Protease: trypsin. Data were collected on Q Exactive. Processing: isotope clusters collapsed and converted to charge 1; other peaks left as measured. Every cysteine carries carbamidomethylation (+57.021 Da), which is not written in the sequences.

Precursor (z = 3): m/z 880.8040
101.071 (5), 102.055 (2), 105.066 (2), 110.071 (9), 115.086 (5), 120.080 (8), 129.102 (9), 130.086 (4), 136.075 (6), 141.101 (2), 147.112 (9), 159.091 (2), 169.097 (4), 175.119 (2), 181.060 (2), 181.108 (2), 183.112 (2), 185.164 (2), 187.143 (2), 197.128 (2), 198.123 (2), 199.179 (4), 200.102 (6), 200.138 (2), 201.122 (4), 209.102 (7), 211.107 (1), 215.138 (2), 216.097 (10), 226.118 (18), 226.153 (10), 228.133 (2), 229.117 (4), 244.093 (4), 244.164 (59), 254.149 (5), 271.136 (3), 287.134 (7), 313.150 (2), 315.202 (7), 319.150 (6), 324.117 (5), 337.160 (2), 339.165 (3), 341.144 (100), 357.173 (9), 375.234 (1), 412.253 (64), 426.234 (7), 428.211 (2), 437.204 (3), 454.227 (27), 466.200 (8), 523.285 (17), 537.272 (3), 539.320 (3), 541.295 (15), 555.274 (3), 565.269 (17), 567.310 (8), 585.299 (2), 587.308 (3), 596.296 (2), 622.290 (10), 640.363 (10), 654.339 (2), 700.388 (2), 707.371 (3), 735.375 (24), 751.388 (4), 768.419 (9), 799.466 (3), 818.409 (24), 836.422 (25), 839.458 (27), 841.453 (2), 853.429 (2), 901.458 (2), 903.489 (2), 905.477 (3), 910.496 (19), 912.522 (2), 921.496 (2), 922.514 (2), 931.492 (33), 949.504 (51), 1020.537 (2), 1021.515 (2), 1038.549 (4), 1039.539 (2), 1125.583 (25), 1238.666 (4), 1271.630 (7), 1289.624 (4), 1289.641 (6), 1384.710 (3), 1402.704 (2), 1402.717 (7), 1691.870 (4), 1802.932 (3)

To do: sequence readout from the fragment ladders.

Precursor neutral mass is 2639.390 Da (m/z 880.8040, charge state 3+).

y series, C-terminal residue first, counted from water plus a proton (19.018):
y1 147.112: +128.094 = K
y2 244.164: +97.052 = P
y3 315.202: +71.038 = A
y4 412.253: +97.051 = P
y5 541.295: +129.042 = E
y6 640.363: +99.068 = V
y7 768.419: +128.056 = Q
y8 839.458: +71.039 = A
y9 910.496: +71.038 = A
y10 1038.549: +128.053 = Q
y11 1125.583: +87.034 = S
y12 1238.666: +113.083 = L/I
Interval from the last y ion to the full peptide (MH+): 1401.73 = a gap of unknown composition

b ladder from the N-terminus, baseline proton = 1.007:
b2 209.102: +208.095 = a mass that would fit A + H
b3 337.160: +128.058 = Q
b4 466.200: +129.040 = E
b5 565.269: +99.069 = V
b6 622.290: +57.021 = G
b7 735.375: +113.085 = L/I
b8 836.422: +101.047 = T
b9 949.504: +113.082 = L/I
b(n) 1289.641: +340.137 = a gap of unknown composition
b(n) 1402.717: +113.076 = L/I

That gives <208.095>QEVGLTL<340.137>LLSQAAQVEPAPK; these steps do not settle the rest. L = Leu or Ile.

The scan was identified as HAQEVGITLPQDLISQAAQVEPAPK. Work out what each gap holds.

208.095: HA, 208.096 by calculation
340.137: PQD, 340.138 by calculation
Its calculated mass is 2639.392 Da, and the precursor gives 2639.390.

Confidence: almost certain, 99%
Assigned peaks: 147.11: y1, 244.16: y2, 315.20: y3, 412.25: y4, 541.30: y5, 640.36: y6, 768.42: y7, 839.46: y8, 910.50: y9, 1038.55: y10, 1125.58: y11, 1238.67: y12, 209.10: b2, 337.16: b3, 466.20: b4, 565.27: b5, 622.29: b6, 735.38: b7, 836.42: b8, 949.50: b9, 1289.64: b12, 1402.72: b13, 129.10: y1-H2O, 130.09: y1-NH3, 226.15: y2-H2O, 523.29: y5-H2O, 751.39: y7-NH3, 1020.54: y10-H2O, 1021.52: y10-NH3, 319.15: b3-H2O, 818.41: b8-H2O, 931.49: b9-H2O, 1271.63: b12-H2O, 1384.71: b13-H2O, 181.11: a2, 537.27: a5, 141.10: int PA-CO, 169.10: int PA, 183.11: int IS-H2O, 187.14: int IT-CO, 197.13: int IT-H2O, 198.12: int PQ-CO, 200.10: int AQ, 200.14: int QV-CO, 201.12: int IS, 211.11: int EV-H2O, 215.14: int IT, 216.10: int SQ, 226.12: int PQ, 228.13: int QV, 229.12: int EV, 244.09: int QD, 271.14: int QAA, 287.13: int SQA, 339.17: int QEV-H2O, 341.14: int PQD, 357.17: int QEV, 428.21: int AQEV, 454.23: int LPQD, 567.31: int PQDLI, 654.34: int PQDLIS, 101.07: imm. Q, 102.06: imm. E, 110.07: imm. H